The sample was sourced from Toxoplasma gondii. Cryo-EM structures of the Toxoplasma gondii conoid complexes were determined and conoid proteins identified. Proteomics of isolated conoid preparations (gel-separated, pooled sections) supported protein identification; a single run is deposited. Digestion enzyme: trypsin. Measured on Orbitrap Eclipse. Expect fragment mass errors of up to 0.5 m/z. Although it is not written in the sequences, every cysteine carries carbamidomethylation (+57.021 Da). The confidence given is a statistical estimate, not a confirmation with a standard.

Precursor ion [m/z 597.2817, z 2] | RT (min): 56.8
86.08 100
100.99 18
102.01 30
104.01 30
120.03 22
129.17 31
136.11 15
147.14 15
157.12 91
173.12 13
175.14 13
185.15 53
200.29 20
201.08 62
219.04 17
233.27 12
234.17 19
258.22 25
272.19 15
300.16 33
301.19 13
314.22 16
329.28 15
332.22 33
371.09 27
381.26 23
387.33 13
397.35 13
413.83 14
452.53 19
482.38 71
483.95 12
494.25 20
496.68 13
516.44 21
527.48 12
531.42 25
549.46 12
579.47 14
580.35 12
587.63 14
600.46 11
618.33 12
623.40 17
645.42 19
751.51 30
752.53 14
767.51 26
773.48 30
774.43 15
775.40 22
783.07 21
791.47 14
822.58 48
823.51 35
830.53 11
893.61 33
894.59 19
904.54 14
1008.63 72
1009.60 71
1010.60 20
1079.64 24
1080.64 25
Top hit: IAM(ox)IAEQMAEA - 0.99
Calculated mass: 1192.5468 Da | Error: +1.7 ppm | Matched intensity: 24% | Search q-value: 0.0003 | From protein: Ribosomal protein RPL5 (RPL5, A0A125YYH8) | Position in protein: 300-310 | Protein's organism: Toxoplasma gondii | Observed mass: 1192.549 Da | Residues the ladder does not order: I4-A5, E10-A11
Peak identities: 104.01 = Imm-M, 157.12 = a2, 185.15 = b2, 219.04 = y2, 272.19 = y3-18, 314.22 = b3-18, 332.22 = b3, 516.44 = b5, 549.46 = y5, 645.42 = b6, 773.48 = b7, 774.43 = b7+i, 904.54 = b8, 1080.64 = y10